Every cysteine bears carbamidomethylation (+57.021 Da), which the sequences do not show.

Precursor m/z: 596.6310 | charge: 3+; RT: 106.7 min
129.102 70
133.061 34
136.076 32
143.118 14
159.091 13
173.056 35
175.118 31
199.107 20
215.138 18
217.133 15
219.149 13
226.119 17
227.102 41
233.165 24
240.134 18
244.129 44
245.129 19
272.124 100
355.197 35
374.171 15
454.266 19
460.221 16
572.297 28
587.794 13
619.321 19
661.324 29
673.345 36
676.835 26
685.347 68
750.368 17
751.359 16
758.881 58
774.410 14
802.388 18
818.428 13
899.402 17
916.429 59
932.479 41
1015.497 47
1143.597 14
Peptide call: DGVFPEKVNEGRPMVN
Probability: 99%
Modifications: none
Elemental formula: C77H122N22O25S
Theoretical neutral mass: 1786.8672 Da
Cleavages seen: 10 of 15
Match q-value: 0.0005
Order not fixed by the main ion series: D1-G2, P5-E6, G11-R12, P13-V15
Annotation:
- y1+, 133.061
- y4+, 460.221
- y6+, 673.345
- y7+, 802.388
- y8+, 916.429
- y9+, 1015.497
- y10+, 1143.597
- y10++, 572.297
- y12++, 685.347
- y13++, 758.881
- b2+, 173.056
- b3+, 272.124
- y8-NH3+, 899.402
- y12-NH3++, 676.835
- y13-NH3++, 750.368
- a3+, 244.129
- internal PE-CO, 199.107
- internal FP-CO, 217.133
- internal PE, 227.102
- internal FP, 245.129
- internal PEK, 355.197
- internal FPE, 374.171
- internal PEKV, 454.266

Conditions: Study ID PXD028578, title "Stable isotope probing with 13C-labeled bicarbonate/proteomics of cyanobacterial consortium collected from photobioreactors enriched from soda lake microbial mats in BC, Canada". The sample derives from Phormidium sp. OSCR. The sample: material: cell pellet; treatment: 13C-bicarbonate (2% 13C); setting: stirred photobioreactor, 16:8 h light:dark. Digest: trypsin. Fragmentation by HCD; spectra measured on Q Exactive.